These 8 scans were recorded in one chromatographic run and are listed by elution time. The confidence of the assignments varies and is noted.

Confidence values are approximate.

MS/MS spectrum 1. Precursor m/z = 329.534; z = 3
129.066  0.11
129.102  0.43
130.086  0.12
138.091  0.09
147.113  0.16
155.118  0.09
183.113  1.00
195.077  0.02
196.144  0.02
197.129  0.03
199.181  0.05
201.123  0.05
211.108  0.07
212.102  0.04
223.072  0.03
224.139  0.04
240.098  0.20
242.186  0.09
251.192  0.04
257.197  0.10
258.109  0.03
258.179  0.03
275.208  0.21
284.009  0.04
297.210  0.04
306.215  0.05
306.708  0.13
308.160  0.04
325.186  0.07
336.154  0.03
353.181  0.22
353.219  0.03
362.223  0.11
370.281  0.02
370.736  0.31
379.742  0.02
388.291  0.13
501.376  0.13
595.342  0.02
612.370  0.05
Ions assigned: y_1-H2O (129.102); y_6-H2O++ (370.736); y_2 (275.208); y_1 (147.113); y_5-NH3++ (306.708); y_4 (501.376); y_3 (388.291); y_1-NH3 (130.086); y_2-H2O (257.197); b_2-H2O (211.108); a_2 (201.123); y_4++ (251.192); y_2-NH3 (258.179); y_3-H2O (370.281); y_6++ (379.742)
Proposed peptide: EVEQLIKK (very strong)
Modified residues: none | Chemical formula: C44H79N11O14 | Intensity explained: 44% | Order taken from the database: E1-V2, E3-Q4

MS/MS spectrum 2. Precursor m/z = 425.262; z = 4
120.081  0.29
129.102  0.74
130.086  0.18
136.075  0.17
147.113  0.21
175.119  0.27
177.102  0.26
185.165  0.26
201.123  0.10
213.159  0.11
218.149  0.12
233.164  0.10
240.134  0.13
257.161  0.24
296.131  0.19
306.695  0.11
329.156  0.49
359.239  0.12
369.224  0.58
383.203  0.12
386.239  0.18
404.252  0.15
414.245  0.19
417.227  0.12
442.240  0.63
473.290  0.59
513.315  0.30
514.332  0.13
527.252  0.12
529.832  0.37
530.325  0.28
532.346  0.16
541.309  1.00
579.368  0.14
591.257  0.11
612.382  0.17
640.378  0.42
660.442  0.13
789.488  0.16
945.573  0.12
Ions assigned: b_5 (541.309); y_1-H2O (129.102); b_4 (442.240); y_9++ (473.290); b_3 (329.156); b_6 (640.378); y_10++ (529.832); a_5 (513.315); int. IV-CO (185.165); y_1 (147.113); a_4 (414.245); y_4-H2O (386.239); y_1-NH3 (130.086); a_6 (612.382); y_7 (789.488); y_5 (532.346); y_4 (404.252); y_11++ (579.368); y_5-H2O (514.332); y_6 (660.442); y_9 (945.573); y_2 (218.149); int. IV (213.159); y_2-NH3 (201.123)
Proposed peptide: GRDIVVLGVEKKSVAK (very strong)
Modified residues: none | Chemical formula: C75H136N22O22 | Intensity explained: 69% | Order taken from the database: G1-D3, G8-V9, S13-V14

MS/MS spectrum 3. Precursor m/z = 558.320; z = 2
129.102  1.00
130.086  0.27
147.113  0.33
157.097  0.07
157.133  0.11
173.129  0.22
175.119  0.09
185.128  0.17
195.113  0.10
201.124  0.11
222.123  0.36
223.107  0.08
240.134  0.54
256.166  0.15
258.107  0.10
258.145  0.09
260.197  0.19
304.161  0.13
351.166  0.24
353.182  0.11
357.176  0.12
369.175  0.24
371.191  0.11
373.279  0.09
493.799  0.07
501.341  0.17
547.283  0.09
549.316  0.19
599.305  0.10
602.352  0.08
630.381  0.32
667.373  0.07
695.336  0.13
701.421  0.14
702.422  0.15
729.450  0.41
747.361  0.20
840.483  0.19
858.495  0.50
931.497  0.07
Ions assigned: y_1-H2O (129.102); b_2-H2O (240.134); y_7 (858.495); y_6 (729.450); y_1 (147.113); y_5 (630.381); y_1-NH3 (130.086); b_3-H2O (369.175); precursor-H2O++ (549.316); y_7-H2O (840.483); y_2 (260.197); y_4 (501.341); int. VEQ (357.176); int. EQL (371.191); int. EQL-H2O (353.182); int. EQ (258.107); y_3 (373.279); b_2 (258.145); y_8++ (493.799)
Proposed peptide: Q[+0.9840]KEVEQLIK (very strong)
Modified residues: deamidation on Q1 | Chemical formula: C49H86N12O17 | Intensity explained: 64% | Order taken from the database: none

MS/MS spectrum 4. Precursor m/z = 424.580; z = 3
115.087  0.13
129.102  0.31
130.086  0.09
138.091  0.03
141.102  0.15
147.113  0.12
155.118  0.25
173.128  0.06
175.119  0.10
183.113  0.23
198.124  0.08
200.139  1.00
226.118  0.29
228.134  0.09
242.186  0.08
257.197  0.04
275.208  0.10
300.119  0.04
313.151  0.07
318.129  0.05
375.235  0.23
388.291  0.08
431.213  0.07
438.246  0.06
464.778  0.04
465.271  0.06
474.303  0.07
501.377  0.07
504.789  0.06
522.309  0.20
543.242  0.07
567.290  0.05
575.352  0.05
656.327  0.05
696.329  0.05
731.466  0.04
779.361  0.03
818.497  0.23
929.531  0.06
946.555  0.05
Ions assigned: a_2 (200.139); y_1-H2O (129.102); int. PQ (226.118); y_7 (818.497); y_9++ (522.309); y_1 (147.113); y_2 (275.208); y_1-NH3 (130.086); b_2 (228.134); y_3 (388.291); int. LK (242.186); int. PQ-CO (198.124); int. STEI (431.213); y_4 (501.377); int. PQSTE (543.242); int. PQS (313.151); y_8-NH3 (929.531); y_8-NH3++ (465.271); int. STE (318.129); y_8 (946.555); int. PQSTEI (656.327); y_2-H2O (257.197); int. STE-H2O (300.119); y_8-H2O++ (464.778); y_6 (731.466)
Proposed peptide: NIPQSTEILKK picked at isotope +1 (weak); alternatively N[+0.9840]IPQSTEILKK (weak)

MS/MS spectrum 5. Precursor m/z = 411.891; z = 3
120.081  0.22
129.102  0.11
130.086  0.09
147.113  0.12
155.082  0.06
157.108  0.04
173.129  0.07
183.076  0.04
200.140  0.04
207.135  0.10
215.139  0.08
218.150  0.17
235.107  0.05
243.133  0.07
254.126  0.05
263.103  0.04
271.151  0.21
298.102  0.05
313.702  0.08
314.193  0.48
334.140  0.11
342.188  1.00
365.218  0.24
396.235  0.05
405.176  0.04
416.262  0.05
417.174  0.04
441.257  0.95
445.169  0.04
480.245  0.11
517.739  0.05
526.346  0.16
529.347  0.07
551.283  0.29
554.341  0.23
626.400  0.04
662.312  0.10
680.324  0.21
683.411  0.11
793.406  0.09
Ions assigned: b_3 (342.188); b_4 (441.257); a_3 (314.193); y_5 (551.283); y_3 (365.218); b_5 (554.341); immonium F (120.081); y_6 (680.324); b_2 (271.151); y_2 (218.150); a_5 (526.346); y_1 (147.113); y_4 (480.245); int. ADF (334.140); y_1-H2O (129.102); y_6-H2O (662.312); y_7 (793.406); y_1-NH3 (130.086); int. LE-CO (215.139); int. LE (243.133); b_2-NH3 (254.126); int. DF-CO (235.107); int. DF (263.103); int. ADFA (405.176); y_2-H2O (200.140)
Proposed peptide: RNAVLEADFAK (very strong)
Modified residues: none | Chemical formula: C54H88N16O17 | Intensity explained: 86% | Order taken from the database: R1-N2

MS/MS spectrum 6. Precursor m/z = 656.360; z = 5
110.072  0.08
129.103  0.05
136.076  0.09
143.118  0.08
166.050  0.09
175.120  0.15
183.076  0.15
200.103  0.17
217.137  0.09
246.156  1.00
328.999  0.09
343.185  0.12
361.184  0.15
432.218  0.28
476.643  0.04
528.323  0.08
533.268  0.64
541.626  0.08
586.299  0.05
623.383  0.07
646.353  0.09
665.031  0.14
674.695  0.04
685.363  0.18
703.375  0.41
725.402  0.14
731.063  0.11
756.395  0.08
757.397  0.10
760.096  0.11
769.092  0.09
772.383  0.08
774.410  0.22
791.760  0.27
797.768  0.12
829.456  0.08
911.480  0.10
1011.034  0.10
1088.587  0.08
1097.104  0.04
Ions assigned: y_2 (246.156); y_5 (533.268); y_7 (703.375); y_4 (432.218); y_8 (774.410); y_7-H2O (685.363); b_2 (200.103); y_1 (175.120); y_3 (361.184); b_2-NH3 (183.076); b_22+++ (797.768); y_7-H2O++ (343.185); b_20+++ (731.063); b_18++ (1011.034); y_6 (646.353); immonium H (110.072); y_8-H2O (756.395)
Proposed peptide: AQSELAAHQKKILHVDNHIGISIAGLTADAR (strong)
Modified residues: none | Chemical formula: C142H237N45O44 | Intensity explained: 66% | Order taken from the database: A1-Q2, S3-H18, I19-G20, I21-S22

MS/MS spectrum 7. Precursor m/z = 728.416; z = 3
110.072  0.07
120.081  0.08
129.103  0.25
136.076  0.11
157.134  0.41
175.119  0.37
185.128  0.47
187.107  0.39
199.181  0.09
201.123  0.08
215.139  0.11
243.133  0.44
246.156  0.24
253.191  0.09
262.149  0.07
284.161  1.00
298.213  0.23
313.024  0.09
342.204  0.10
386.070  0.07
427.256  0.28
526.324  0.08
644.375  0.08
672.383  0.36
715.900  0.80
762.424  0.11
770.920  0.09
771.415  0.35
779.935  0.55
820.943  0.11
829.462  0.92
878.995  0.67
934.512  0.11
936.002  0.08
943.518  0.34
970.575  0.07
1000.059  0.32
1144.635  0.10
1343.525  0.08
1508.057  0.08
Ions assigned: y_15++ (829.462); y_13++ (715.900); y_16++ (878.995); y_14++ (779.935); b_2 (185.128); int. LE (243.133); a_2 (157.134); y_1 (175.119); y_12++ (672.383); y_14-NH3++ (771.415); y_17++ (943.518); y_18++ (1000.059); b_4 (427.256); b_3 (298.213); y_15-NH3++ (820.943); y_17-H2O++ (934.512); int. LE-CO (215.139); int. LEV (342.204); y_14-H2O++ (770.920); b_5 (526.324)
Proposed peptide: ALLEVVQSGGKNIELAVMRR (strong)
Modified residues: none | Chemical formula: C94H167N29O28S | Intensity explained: 69% | Order taken from the database: A1-L2, G9-R19

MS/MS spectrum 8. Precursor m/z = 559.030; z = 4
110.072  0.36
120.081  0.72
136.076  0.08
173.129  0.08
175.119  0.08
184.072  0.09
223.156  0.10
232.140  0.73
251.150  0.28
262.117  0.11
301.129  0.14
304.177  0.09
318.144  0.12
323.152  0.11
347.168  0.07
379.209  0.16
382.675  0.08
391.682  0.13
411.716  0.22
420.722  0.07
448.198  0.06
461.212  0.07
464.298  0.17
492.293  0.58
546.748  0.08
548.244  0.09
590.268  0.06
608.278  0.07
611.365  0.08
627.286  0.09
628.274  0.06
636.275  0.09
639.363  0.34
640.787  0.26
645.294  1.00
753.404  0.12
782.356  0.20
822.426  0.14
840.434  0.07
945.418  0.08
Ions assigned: y_6 (645.294); y_2 (232.140); immonium F (120.081); b_5 (492.293); immonium H (110.072); b_6 (639.363); b_2 (251.150); y_11++ (640.787); b_8-H2O++ (411.716); y_7 (782.356); a_5 (464.298); b_4 (379.209); int. YH (301.129); b_8-H2O (822.426); y_7++ (391.682); b_7 (753.404); int. FN (262.117); y_6++ (323.152); a_2 (223.156); y_5 (548.244); b_3-H2O (304.177); y_6-H2O (627.286); y_8 (945.418); y_7-H2O++ (382.675); y_9++ (546.748); y_1 (175.119); immonium Y (136.076); a_6 (611.365); b_8 (840.434); y_3 (347.168); y_4 (461.212); b_8++ (420.722); y_6-NH3 (628.274); y_10++ (590.268); int. FYH (448.198)
Proposed peptide: HLAGLFNSITSFYHPSNN[+0.9840]GR (strong)
Modified residues: deamidation on N18 | Chemical formula: C100H145N29O30 | Intensity explained: 94% | Order taken from the database: H1-L2, A3-G4

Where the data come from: The origin of the sample is Homo sapiens. The peptides result from digestion with trypsin. These are HCD spectra.